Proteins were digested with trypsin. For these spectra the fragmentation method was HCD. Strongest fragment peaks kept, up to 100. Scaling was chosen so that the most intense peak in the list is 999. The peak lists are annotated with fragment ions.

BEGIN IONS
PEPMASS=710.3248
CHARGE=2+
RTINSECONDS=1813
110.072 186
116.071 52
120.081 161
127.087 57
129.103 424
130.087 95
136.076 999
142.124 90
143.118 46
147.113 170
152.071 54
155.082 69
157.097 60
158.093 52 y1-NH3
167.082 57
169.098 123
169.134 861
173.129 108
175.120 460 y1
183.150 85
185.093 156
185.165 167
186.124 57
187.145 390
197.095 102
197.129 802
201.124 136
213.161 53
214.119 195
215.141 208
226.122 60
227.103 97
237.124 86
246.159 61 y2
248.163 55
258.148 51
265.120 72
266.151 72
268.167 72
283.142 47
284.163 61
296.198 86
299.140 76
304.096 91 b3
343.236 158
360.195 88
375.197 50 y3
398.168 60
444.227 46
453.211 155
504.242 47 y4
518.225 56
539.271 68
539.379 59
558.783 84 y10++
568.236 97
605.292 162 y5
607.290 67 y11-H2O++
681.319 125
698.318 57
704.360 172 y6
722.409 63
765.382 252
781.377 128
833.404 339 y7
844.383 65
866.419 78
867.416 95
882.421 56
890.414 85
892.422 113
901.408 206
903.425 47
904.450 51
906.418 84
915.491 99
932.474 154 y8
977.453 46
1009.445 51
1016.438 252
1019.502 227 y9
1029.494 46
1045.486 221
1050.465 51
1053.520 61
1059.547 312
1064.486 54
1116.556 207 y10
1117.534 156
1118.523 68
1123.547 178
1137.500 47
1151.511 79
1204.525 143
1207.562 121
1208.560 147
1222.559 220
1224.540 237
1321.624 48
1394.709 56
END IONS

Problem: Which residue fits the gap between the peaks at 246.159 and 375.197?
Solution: The match is glutamate (E): gap 129.038, residue mass 129.043.

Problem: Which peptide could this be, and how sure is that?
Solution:
1) MGDPSVEVTEEAR | 99%